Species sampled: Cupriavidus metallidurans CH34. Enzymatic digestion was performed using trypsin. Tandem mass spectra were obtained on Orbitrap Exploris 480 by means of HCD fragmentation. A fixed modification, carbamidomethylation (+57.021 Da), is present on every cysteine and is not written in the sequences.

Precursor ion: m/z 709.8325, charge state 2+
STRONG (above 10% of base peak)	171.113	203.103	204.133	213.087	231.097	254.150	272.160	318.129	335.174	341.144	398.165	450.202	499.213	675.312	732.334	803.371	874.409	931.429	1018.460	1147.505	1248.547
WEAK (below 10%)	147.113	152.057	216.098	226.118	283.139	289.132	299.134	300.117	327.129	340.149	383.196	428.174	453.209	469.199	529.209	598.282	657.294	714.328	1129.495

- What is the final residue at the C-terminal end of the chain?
  It is lysine (K).

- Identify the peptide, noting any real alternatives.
  #1 AVTESGAAGPQDMGK (very high, 99%)

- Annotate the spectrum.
  147.113: y(1)
171.113: b(2)
203.103: int TE-CO
204.133: y(2)
213.087: int TE-H2O
216.098: int SGA
226.118: int PQ
231.097: int TE
254.150: b(3)-H2O
272.160: b(3)
283.139: int GPQ
300.117: int TES-H2O
318.129: int TES
335.174: y(3)
341.144: int PQD
383.196: b(4)-H2O
398.165: int GPQD
450.202: y(4)
529.209: int PQDMG
598.282: b(7)-H2O
675.312: y(6)
714.328: y(7)-H2O
732.334: y(7)
803.371: y(8)
874.409: y(9)
931.429: y(10)
1018.460: y(11)
1129.495: y(12)-H2O
1147.505: y(12)
1248.547: y(13)